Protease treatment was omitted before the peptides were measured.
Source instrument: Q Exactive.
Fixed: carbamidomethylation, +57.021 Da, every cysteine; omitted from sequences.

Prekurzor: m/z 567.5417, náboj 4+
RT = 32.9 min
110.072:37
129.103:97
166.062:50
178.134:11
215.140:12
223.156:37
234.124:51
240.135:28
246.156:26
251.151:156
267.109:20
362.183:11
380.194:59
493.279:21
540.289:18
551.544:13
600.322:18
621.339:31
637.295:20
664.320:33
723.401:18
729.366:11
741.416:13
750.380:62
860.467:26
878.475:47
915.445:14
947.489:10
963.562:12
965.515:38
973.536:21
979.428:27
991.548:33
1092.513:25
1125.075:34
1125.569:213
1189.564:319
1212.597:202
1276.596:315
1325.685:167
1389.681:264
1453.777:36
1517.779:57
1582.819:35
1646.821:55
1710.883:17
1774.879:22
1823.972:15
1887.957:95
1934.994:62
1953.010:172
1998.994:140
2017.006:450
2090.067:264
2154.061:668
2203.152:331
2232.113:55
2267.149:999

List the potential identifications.
LHELQEKLSPLGEEM[Oxidation]RDRA 0.99

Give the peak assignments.
110.072	immonium H
223.156	a2
246.156	y2
251.151	b2
267.109	internal HE
362.183	b3-H2O
380.194	b3
493.279	b4
551.544	parent-CH4SO⁴⁺
600.322	y5-CH4SO
621.339	b5
664.320	y5
729.366	y6-CH4SO
750.380	b6
860.467	b7-H2O
878.475	b7
979.428	y8
1092.513	y9
1125.569	y10-CH4SO
1189.564	y10
1212.597	y11-CH4SO
1276.596	y11
1325.685	y12-CH4SO
1389.681	y12
1453.777	y13-CH4SO
1517.779	y13
1582.819	y14-CH4SO
1646.821	y14
1710.883	y15-CH4SO
1774.879	y15
1823.972	y16-CH4SO
1887.957	y16
1953.010	y17-CH4SO
1998.994	y17-H2O
2017.006	y17
2090.067	y18-CH4SO
2154.061	y18
2267.149	parent

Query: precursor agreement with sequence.
Against the calculated m/z of 567.5417, the error is +0.1 ppm.

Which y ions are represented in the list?
y2, y5, y8, y9, y10, y11, y12, y13, y14, y15, y16, y17 and y18.